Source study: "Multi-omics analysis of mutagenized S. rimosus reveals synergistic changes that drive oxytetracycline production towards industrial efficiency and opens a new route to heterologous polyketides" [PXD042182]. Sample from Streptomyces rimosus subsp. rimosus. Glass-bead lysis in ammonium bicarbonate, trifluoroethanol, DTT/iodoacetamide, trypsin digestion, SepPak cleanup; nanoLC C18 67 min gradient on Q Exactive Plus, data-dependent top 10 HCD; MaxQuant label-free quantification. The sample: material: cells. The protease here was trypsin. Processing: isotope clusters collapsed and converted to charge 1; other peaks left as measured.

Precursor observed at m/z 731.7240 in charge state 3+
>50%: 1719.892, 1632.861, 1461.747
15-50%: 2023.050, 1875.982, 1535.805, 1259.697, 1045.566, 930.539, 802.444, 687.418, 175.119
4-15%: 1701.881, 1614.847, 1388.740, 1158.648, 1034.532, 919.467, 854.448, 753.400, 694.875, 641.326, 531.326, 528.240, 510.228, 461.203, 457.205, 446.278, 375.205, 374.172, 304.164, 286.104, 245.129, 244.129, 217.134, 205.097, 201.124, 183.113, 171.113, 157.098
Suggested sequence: GIFGVSPFETIDKDGVGSLVR (0.99)
Modified residues: none | Elemental formula: C99H157N25O31 | Monoisotopic mass: 2192.1477 Da | Precursor mass error: +1.1 ppm | Protein match: Pyruvate, phosphate dikinase (ppdK, A0ABY3Z840) | Protein's organism: Streptomyces rimosus | Neutral mass: 2192.150 Da | Residues the ladder does not order: G1-I2, V5-S6, G15-V16, G17-V20
Explained peaks:
internal GV 157.098
b2 171.113
y1 175.119
internal SL-H2O 183.113
internal SL 201.124
internal FG 205.097
internal PF-CO 217.134
internal DK 244.129
internal PF 245.129
internal FGV 304.164
internal PFE 374.172
b4 375.205
internal SPFE 461.203
y5 531.326
y7 687.418
y13++ 694.875
y8 802.444
y9 930.539
y10 1045.566
y11 1158.648
y12 1259.697
y13 1388.740
y14 1535.805
y15-H2O 1614.847
y15 1632.861
y18 1875.982
y19 2023.050